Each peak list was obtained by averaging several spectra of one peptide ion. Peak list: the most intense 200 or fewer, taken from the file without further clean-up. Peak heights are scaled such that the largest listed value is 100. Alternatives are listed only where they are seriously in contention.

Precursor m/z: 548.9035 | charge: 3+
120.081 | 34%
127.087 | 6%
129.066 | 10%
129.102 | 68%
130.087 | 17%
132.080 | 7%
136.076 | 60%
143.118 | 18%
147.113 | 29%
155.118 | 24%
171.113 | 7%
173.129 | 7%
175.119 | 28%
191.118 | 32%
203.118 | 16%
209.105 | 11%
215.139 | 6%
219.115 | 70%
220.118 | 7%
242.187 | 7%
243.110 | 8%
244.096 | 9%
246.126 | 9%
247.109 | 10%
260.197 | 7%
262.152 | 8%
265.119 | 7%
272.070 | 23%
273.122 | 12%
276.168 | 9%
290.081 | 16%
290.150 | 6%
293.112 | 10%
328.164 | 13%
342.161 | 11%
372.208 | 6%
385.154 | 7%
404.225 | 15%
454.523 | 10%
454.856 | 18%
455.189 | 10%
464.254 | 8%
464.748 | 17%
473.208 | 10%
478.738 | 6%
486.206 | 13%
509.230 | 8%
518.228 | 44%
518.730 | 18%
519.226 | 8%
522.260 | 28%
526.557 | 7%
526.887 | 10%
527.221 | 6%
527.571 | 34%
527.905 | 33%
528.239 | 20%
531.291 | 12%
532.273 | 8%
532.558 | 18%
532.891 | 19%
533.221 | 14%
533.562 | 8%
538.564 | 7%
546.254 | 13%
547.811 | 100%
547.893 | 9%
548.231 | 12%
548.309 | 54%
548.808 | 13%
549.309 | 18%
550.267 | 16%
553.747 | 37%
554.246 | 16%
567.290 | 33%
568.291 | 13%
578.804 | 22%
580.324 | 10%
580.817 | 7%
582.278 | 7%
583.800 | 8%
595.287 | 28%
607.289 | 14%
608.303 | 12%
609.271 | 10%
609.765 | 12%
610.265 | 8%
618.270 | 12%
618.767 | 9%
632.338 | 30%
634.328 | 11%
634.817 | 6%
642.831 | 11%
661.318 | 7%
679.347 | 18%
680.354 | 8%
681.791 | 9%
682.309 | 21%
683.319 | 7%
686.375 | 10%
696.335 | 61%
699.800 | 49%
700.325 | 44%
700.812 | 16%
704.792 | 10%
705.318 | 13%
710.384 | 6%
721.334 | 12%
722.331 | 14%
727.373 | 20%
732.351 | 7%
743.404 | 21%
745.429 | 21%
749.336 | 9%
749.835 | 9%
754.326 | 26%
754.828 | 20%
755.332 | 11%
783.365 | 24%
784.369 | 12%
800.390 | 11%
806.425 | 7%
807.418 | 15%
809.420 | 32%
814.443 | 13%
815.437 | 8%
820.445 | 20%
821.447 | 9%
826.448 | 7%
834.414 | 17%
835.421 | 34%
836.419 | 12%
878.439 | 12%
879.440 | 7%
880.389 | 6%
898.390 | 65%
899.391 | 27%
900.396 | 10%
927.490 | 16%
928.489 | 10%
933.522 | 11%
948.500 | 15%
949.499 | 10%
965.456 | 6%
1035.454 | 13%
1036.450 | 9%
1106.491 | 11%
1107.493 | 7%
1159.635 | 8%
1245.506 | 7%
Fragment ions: y1 (175.119) | y2 (276.168) | y3 (404.225) | y4 (567.290) | y6 (783.365) | y7 (898.390) | y8 (1035.454) | y8(2+) (518.228) | y9 (1106.491) | y9(2+) (553.747) | y10(2+) (618.270) | y11(2+) (699.800) | y12(2+) (749.336) | b2 (247.109) | y7-18 (880.389) | y8-18(2+) (509.230) | y10-18(2+) (609.271) | b5-64 (546.254) | b6-64 (683.319) | b8-64 (899.391) | a2 (219.115) | parent-64(3+) (527.571) | immonium Y (136.076) | a2 isotope (220.118) | y8(2+) isotope (518.730) | y8(2+) 2nd isotope (519.226) | parent-64(3+) isotope (527.905) | parent-64(3+) 2nd isotope (528.239) | y9(2+) isotope (554.246) | y4 isotope (568.291) | y10-18(2+) isotope (609.765) | y10-18(2+) 2nd isotope (610.265) | y10(2+) isotope (618.767) | y12(2+) isotope (749.835) | y6 isotope (784.369) | b8-64 isotope (900.396) | y8 isotope (1036.450) | y9 isotope (1107.493)
Sequences that fit:
  M(+15.99)VYEAHS(+27.99)TDYQTR - 0.95
Modifications: oxidation on M1 and formylation on S7; Elemental formula: C69H101N19O26S; Monoisotopic mass: 1643.6886 Da; Matched intensity: 31%; Bonds covered: 11 of 12; Taxon: Escherichia coli; Residues whose order the peaks leave open: T8-D9

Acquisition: Sample species: Escherichia coli. For these spectra the fragmentation method was HCD.